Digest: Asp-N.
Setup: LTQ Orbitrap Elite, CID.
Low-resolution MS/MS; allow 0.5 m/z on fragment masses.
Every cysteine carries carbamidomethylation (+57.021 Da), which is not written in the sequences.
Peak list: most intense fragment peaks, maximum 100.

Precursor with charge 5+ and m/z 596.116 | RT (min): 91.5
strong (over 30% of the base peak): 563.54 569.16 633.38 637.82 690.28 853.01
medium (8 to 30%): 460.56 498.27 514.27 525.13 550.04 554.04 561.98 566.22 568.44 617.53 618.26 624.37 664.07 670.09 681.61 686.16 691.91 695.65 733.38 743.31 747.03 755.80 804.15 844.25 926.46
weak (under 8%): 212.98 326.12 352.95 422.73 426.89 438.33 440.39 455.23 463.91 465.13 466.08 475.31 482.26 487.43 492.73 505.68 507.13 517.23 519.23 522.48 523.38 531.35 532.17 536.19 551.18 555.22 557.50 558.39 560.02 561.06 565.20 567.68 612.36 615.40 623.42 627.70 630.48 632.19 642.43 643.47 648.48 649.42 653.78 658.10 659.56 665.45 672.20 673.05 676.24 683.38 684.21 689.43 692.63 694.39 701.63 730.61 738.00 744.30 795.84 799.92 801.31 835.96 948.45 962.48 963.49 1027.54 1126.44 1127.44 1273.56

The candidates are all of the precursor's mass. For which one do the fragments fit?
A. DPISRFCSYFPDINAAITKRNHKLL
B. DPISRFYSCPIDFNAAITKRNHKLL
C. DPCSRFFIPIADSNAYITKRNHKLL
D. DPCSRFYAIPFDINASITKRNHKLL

Answer: A

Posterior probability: 99%
Interpreted peaks: 212.98 [b2] | 326.12 [b3] | 460.56 [y12+++] | 498.27 [y13+++] | 561.98 [y9++] | 563.54 [b9++] | 569.16 [b5] | 624.37 [y5] | 633.38 [y11++] | 686.16 [b11++] | 690.28 [y12++] | 733.38 [b19+++] | 743.31 [b12++] | 799.92 [b13++] | 804.15 [y14++] | 926.46 [y16++] | 1126.44 [b9] | 1127.44 [b9 isotope] | 1273.56 [b10]